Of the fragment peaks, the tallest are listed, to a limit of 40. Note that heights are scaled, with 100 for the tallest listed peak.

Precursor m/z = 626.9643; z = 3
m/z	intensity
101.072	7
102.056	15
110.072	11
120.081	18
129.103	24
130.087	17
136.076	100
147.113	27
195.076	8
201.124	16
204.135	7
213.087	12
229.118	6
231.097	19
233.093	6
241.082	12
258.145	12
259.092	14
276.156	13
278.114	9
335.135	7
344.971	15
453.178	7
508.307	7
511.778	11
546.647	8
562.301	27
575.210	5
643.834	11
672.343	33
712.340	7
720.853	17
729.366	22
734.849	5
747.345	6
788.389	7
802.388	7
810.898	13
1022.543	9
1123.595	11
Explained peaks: 136.08 (immonium Y) | 672.34 (y(12)++) | 147.11 (y(1)+) | 562.30 (y(10)++) | 129.10 (y(1)-H2O+) | 729.37 (y(13)++) | 231.10 (a(2)+) | 120.08 (immonium F) | 130.09 (y(1)-NH3+) | 720.85 (y(13)-NH3++) | 201.12 (VE-CO internal) | 102.06 (a(1)+) | 259.09 (b(2)+) | 276.16 (y(2)+) | 810.90 (y(14)++) | 241.08 (b(2)-H2O+) | 258.15 (y(2)-H2O+) | 1123.60 (y(10)+) | 643.83 (y(11)++) | 511.78 (y(9)++) | 1022.54 (y(9)+) | 278.11 (YN internal) | 335.14 (YNG internal) | 802.39 (y(14)-NH3++) | 229.12 (VE internal) | 575.21 (b(5)-H2O+)
Proposed sequence: EEYNGYTGAFRCLVEK [99%]
Modified residues: none
Monoisotopic mass: 1877.8618 Da
Error: +4.9 ppm
Bond coverage: 8 of 15
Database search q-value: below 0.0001
Residues whose order the peaks leave open: G8-V14

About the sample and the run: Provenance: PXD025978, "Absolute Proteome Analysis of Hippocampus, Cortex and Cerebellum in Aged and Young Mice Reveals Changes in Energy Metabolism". Species of origin: Mus musculus. Experimental condition: strain: C57BL/10J; extract: SDS lysate, MED FASP LysC and trypsin digest. Digested with trypsin. Fragmentation by HCD; spectra measured on Q Exactive HF.